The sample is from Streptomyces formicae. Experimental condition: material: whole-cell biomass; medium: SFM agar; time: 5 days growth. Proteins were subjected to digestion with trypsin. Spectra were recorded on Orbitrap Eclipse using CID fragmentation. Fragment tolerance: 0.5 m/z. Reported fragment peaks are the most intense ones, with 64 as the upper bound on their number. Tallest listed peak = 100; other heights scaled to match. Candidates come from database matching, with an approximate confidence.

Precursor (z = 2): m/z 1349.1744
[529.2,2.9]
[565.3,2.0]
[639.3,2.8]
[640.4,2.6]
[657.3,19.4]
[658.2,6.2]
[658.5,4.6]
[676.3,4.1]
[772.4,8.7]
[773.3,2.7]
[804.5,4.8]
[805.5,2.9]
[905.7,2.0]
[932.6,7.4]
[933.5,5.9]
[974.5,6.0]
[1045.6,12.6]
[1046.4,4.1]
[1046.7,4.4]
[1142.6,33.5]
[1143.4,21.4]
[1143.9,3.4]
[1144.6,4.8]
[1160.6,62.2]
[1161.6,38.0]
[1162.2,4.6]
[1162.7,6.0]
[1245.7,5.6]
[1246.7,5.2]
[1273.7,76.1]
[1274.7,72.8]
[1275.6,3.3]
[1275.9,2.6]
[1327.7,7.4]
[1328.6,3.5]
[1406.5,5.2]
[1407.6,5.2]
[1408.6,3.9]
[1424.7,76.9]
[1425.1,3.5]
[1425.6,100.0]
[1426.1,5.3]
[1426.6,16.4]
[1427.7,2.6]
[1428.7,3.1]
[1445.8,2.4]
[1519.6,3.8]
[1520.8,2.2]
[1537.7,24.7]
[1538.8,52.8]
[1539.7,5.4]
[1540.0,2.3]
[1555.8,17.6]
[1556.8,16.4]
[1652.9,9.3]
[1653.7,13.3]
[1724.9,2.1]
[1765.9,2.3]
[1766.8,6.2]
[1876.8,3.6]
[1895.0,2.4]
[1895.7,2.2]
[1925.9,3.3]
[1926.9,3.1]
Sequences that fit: {"[+304.2071]-ATAQQQIDIPGQPASDDQPAGER": "99%"}
Elemental formula: C106[13C]7H182N32[15N]2O42
Theoretical neutral mass: 2696.3326 Da
Error: +0.6 ppm
Backbone bonds with an ion: 12 of 22
Source protein: Transcription termination factor Rho (rho, A0A291QGB5)
Species: Streptomyces formicae
Precursor neutral mass: 2696.334 Da
Order not shown by the fragments: A1-Q4, G11-Q12, P13-A14, S15-D16, P19-R23
Assignments:
* 529.2 = y(5)
* 639.3 = y(6)-H2O
* 657.3 = y(6)
* 658.2 = y(6)+i
* 676.3 = b(4)
* 772.4 = y(7)
* 773.3 = y(7)+i
* 804.5 = b(5)
* 805.5 = b(5)+i
* 932.6 = b(6)
* 974.5 = y(9)
* 1045.6 = b(7)
* 1142.6 = y(11)
* 1143.4 = y(11)+i
* 1160.6 = b(8)
* 1161.6 = b(8)+i
* 1245.7 = a(9)
* 1273.7 = b(9)
* 1274.7 = b(9)+i
* 1327.7 = y(13)
* 1328.6 = y(13)+i
* 1407.6 = y(14)-NH3
* 1408.6 = y(14)-NH3+i
* 1424.7 = y(14)
* 1537.7 = y(15)
* 1538.8 = b(12)-NH3
* 1539.7 = b(12)-NH3+i
* 1555.8 = b(12)
* 1556.8 = b(12)+i
* 1652.9 = b(13) or y(16)
* 1765.9 = y(17)
* 1876.8 = y(18)-NH3
* 1925.9 = b(16)
* 1926.9 = b(16)+i